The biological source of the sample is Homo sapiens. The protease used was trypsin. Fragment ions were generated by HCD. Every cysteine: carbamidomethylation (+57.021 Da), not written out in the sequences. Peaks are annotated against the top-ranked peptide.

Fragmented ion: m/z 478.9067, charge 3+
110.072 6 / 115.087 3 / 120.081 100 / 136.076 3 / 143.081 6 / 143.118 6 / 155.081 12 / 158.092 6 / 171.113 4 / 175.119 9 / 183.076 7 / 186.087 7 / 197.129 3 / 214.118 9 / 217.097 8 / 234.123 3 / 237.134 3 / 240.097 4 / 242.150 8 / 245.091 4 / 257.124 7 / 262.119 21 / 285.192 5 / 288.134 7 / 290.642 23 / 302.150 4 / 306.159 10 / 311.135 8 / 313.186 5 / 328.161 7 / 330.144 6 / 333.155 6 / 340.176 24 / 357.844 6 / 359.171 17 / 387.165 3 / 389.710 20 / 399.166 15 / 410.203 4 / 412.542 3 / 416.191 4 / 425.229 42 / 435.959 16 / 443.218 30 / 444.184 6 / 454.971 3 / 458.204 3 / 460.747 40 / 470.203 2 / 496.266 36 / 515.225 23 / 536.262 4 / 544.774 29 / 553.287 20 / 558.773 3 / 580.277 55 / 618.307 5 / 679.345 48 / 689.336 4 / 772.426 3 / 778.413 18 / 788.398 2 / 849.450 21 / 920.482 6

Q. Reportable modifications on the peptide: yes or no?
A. Yep: cyclisation to pyroglutamate on the N-terminus.

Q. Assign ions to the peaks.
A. imm(H) (110.07); int AA-CO (115.09); imm(F) (120.08); int AA (143.08); int AV-CO (143.12); a2+ (155.08); y1-NH3+ (158.09); int AV (171.11); y1+ (175.12); b2+ (183.08); int NA (186.09); int AAA (214.12); int FN-CO (234.12); int VH (237.13); int AAV (242.15); int NAA (257.12); int FN (262.12); y4++ (290.64); a3+ (302.15); y2+ (306.16); int AAAV (313.19); int NAAA (328.16); b3+ (330.14); int AFN (333.16); y5++ (340.18); y6++ (389.71); a4+ (416.19); y7++ (425.23); y3+ (443.22); b4+ (444.18); y8++ (460.75); y9++ (496.27); b5+ (515.23); y10-NH3++ (544.77); y10++ (553.29); y4+ (580.28); y11-NH3++ (618.31); y5+ (679.35); y6+ (778.41); y7+ (849.45); y8+ (920.48)

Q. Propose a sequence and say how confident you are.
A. [-17.0265]-QAFNAAAVVHHMR [99%]

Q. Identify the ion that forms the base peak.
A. For m/z 120.081, the assignment is imm(F): the immonium ion of phenylalanine.

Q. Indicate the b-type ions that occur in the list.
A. b2, b3, b4 and b5.

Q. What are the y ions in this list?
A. y1, y2, y3, y4, y5, y6, y7, y8, y9 and y10.